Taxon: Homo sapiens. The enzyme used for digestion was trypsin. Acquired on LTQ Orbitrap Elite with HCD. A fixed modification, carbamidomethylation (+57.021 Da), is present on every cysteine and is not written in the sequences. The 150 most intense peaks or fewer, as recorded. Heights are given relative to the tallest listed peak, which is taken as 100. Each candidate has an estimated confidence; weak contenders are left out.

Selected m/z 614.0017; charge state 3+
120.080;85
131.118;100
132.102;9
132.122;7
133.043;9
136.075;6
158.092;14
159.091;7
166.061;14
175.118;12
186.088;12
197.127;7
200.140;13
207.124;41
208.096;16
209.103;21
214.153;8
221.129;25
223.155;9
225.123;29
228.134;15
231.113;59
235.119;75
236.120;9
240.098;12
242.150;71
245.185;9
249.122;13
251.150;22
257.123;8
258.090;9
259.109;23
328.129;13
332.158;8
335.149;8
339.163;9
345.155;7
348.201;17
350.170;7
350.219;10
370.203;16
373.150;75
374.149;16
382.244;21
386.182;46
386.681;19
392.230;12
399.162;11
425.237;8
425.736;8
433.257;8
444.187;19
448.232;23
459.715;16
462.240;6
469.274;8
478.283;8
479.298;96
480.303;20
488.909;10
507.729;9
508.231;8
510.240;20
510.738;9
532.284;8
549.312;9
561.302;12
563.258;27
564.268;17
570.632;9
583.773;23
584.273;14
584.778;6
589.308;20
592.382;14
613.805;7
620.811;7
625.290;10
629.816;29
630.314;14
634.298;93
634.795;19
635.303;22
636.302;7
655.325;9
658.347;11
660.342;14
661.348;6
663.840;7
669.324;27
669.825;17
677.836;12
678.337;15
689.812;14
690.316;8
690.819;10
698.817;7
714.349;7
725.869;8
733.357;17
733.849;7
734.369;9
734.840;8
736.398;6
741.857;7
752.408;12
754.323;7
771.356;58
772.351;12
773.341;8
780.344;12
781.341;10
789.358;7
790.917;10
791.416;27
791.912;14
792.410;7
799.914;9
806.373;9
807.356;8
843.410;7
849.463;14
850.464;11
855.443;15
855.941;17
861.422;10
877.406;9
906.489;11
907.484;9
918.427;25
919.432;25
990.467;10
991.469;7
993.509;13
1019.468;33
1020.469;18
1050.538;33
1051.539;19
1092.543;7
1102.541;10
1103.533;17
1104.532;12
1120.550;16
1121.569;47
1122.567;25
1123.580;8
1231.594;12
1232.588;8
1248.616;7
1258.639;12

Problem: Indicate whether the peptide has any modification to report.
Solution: No.

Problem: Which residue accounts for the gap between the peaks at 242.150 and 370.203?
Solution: The match is glutamine (Q): gap 128.053, residue mass 128.059.

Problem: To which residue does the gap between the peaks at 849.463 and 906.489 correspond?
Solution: Here the gap is 57.026, a match for glycine (G) with its residue mass of 57.021.

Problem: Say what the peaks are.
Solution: 132.102 [y1], 245.185 [y2], 382.244 [y3], 479.298 [y4], 592.382 [y5], 752.408 [y6], 849.463 [y7], 425.237 [y7 2+], 906.489 [y8], 993.509 [y9], 1050.538 [y10], 1121.569 [y11], 561.302 [y11 2+], 1258.639 [y12], 629.816 [y12 2+], 799.914 [y15 2+], 242.150 [b2], 370.203 [b3], 469.274 [b4], 1248.616 [b12], 620.811 [y12-H2O 2+], 790.917 [y15-H2O 2+], 791.416 [y15-NH3 2+], 855.443 [y16-NH3 2+], 225.123 [b2-NH3], 1231.594 [b12-NH3], 214.153 [a2], 348.201 [internal LPH], 350.219 [internal VLH], 508.231 [internal CLPH], 133.043 [imm C(cam)], 425.736 [y7 2+ M+1], 480.303 [y4 M+1], 630.314 [y12 2+ M+1], 791.912 [y15-NH3 2+ M+1], 792.410 [y15-NH3 2+ M+2], 850.464 [y7 M+1], 855.941 [y16-NH3 2+ M+1], 907.484 [y8 M+1], 1051.539 [y10 M+1], 1122.567 [y11 M+1], 1123.580 [y11 M+2], 1232.588 [b12-NH3 M+1]

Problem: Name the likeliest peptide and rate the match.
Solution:
1. LQQVLHAGSGPCLPHLL | firm

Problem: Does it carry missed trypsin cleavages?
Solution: No, none.

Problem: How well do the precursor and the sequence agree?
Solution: m/z calculated: 614.0015. Resulting error: +0.4 ppm.

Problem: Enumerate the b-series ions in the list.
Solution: b2, b3, b4 and b12.